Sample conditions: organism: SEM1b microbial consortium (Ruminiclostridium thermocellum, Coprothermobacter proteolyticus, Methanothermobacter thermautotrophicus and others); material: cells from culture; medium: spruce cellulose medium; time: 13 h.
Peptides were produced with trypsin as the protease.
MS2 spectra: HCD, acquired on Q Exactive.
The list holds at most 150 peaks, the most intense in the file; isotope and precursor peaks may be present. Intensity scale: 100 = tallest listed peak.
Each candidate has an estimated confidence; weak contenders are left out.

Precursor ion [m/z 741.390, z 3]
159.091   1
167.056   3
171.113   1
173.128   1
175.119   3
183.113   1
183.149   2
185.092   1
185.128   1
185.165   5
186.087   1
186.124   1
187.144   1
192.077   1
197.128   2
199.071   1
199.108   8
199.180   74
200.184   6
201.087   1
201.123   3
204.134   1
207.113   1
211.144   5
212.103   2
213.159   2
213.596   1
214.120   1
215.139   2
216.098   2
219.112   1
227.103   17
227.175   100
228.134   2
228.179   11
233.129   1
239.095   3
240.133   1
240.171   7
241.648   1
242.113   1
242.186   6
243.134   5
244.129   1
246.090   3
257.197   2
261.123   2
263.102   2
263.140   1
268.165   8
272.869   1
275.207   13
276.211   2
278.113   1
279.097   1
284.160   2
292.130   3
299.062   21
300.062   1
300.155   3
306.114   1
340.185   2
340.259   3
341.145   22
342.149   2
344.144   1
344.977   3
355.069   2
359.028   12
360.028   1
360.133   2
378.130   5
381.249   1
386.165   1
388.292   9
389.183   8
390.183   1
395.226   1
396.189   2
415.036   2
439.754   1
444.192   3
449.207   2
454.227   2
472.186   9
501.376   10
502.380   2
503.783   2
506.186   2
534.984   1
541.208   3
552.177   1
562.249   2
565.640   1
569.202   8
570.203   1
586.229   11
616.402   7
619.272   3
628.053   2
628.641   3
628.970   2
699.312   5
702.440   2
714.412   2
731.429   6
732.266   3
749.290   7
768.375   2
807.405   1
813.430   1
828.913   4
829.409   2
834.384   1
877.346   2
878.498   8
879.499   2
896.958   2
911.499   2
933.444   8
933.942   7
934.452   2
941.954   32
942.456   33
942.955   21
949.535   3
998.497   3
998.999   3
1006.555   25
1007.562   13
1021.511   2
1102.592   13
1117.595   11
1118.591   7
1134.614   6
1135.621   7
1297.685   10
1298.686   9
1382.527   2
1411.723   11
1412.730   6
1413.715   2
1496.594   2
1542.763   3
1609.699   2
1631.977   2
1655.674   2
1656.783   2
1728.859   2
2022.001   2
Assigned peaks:
* 275.207 = y2 +KK
* 388.292 = y3 +L
* 501.376 = y4 +I
* 616.402 = y5 +D
* 731.429 = y6 +D
* 878.498 = y7 +F
* 439.754 = y7 2+
* 949.535 = y8 +A
* 1006.555 = y9 +G
* 503.783 = y9 2+
* 1134.614 = y10 +Q
* 1297.685 = y11 +Y
* 1411.723 = y12 +N
* 1542.763 = y13 +M
* 828.913 = y14 2+ +N
* 941.954 = y16 2+ +PE
* 998.497 = y17 2+ +I
* 227.175 = b2 +IL
* 340.259 = b3 +I
* 257.197 = y2-H2O
* 1117.595 = y10-NH3
* 933.444 = y16-NH3 2+
* 199.180 = a2
* 183.149 = internal-IP-CO
* 186.087 = internal-QG
* 199.108 = internal-PE-CO
* 211.144 = internal-IP
* 219.112 = internal-AF
* 227.103 = internal-PE
* 242.186 = internal-LK
* 246.090 = internal-NM
* 263.102 = internal-FD
* 278.113 = internal-NY
* 292.130 = internal-YQ
* 340.185 = internal-IPE
* 341.145 = internal-PEN
* 344.144 = internal-DDI
* 360.133 = internal-NMN
* 378.130 = internal-FDD
* 454.227 = internal-IPEN
* 472.186 = internal-PENM
* 586.229 = internal-PENMN
* 749.290 = internal-PENMNY
* 200.184 = a2 isotope
* 228.179 = b2 isotope
* 276.211 = y2 isotope
* 342.149 = internal-PEN isotope
* 502.380 = y4 isotope
* 829.409 = y14 2+ isotope
* 879.499 = y7 isotope
* 933.942 = y16-NH3 2+ isotope
* 934.452 = y16-NH3 2+ 2nd isotope
* 942.456 = y16 2+ isotope
* 942.955 = y16 2+ 2nd isotope
* 998.999 = y17 2+ isotope
* 1007.562 = y9 isotope
* 1118.591 = y10-NH3 isotope
* 1135.621 = y10 isotope
* 1298.686 = y11 isotope
* 1412.730 = y12 isotope
Best hit: ILIPENMNYQGAFDDILKK
Estimated confidence: 99%
Also possible: -
Modified residues: none
Chemical formula: C101H160N24O30S
Calculated monoisotopic mass: 2221.1453 Da
Protein's organism: Acetivibrio thermocellus
Neutral mass: 2221.148 Da
Stretches of unproven order: P4-E5